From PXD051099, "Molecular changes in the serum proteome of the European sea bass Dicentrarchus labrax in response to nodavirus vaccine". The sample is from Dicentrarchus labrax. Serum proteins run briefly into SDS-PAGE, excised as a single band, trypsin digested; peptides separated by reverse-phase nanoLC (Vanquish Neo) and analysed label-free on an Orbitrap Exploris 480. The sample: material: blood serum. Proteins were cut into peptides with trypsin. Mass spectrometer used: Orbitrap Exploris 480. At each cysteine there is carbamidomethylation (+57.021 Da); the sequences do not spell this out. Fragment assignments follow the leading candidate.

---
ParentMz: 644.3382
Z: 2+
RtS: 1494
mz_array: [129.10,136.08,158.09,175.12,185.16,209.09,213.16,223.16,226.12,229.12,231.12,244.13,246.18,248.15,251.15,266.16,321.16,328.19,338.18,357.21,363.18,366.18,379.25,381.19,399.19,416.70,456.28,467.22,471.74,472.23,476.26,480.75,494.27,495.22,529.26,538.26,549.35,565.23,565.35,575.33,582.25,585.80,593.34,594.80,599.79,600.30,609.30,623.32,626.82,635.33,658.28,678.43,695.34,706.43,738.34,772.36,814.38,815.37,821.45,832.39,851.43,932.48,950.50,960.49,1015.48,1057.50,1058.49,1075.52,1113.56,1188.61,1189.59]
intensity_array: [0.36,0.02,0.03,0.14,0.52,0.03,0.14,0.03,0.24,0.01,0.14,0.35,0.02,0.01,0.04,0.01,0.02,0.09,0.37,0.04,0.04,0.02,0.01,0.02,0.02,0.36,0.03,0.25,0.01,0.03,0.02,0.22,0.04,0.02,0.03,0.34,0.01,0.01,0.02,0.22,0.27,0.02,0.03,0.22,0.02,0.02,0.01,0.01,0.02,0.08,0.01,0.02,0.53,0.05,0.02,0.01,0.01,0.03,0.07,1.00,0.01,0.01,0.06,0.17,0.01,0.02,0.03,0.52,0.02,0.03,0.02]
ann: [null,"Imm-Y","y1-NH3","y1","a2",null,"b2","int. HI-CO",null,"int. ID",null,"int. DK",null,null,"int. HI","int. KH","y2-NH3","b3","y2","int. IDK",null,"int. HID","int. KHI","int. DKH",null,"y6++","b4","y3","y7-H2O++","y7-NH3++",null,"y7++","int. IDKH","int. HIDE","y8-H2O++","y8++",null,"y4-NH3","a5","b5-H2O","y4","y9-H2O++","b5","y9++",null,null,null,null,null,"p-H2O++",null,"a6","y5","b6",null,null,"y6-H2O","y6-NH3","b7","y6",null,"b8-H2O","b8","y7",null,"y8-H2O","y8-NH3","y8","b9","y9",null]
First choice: VIDKHIDEYR
Estimated confidence: 0.99
PTMs: none | Molecular formula: C57H90N16O18 | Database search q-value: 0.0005 | From protein: Apolipoprotein A-I (LOC127362115, A0A8P4GDQ8) | Protein positions: 127-136 | Organism: Dicentrarchus labrax | Measured neutral mass: 1286.662 Da